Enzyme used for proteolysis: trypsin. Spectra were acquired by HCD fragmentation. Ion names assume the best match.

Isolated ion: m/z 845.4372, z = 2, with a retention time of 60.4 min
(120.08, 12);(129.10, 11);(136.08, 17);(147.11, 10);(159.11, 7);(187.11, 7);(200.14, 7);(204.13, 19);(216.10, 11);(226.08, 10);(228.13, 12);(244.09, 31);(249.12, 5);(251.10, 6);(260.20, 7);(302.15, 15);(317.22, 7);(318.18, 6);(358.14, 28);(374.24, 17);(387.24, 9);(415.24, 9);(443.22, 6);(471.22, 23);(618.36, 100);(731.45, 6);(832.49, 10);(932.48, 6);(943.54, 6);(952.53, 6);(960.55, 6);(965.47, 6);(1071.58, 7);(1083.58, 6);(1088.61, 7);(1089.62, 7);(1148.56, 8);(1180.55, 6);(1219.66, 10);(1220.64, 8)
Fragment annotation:
618.36	y6
244.09	b2
358.14	b3
471.22	b4
204.13	y2
374.24	y4
302.15	int(PFG)
228.13	int(NL)
120.08	imm(F)
129.10	y1-H2O
216.10	a2
147.11	y1
1219.66	y11
226.08	b2-H2O
832.49	y8
415.24	int(IPFG)
1089.62	y10 isotope
187.11	y2-NH3
317.22	y3
1088.61	y10
1071.58	y10-NH3
200.14	int(NL-CO)
731.45	y7
443.22	a4
960.55	y9
Match: NENLMQQTIPFGIGK
Chance of being right: 99%
PTMs: none | Intensity explained: 78% | Backbone bonds with an ion: 12 of 14 | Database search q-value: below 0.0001 | Neutral mass: 1688.860 Da